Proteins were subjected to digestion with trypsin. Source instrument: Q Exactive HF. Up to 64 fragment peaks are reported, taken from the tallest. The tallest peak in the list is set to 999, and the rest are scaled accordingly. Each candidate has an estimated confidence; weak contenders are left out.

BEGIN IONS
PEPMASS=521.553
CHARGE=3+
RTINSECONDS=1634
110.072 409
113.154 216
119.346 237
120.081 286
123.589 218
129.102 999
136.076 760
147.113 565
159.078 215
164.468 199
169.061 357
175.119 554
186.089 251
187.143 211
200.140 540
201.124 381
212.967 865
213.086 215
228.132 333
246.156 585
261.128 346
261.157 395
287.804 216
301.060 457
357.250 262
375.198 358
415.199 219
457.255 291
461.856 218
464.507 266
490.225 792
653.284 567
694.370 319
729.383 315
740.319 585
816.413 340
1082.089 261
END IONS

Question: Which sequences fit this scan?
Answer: {"M[+15.9949]LTAQDM[+15.9949]SYDEAR": 0.99}

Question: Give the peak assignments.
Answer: 175.119 (y_1), 246.156 (y_2), 375.198 (y_3), 490.225 (y_4), 653.284 (y_5), 740.319 (y_6), 261.128 (b_2), 415.199 (b_4-H2O), 136.076 (immonium Y)

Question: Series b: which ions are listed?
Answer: b2.

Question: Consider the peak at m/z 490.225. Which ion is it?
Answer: What appears at m/z 490.225 is y_4, namely the last 4 residues (DEAR), charge 1+.

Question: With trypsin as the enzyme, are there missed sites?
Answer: No missed cleavages.

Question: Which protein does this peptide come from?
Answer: Spectrin beta chain (SPTBN1, A0A3Q1MXU7), residues 1295 to 1307.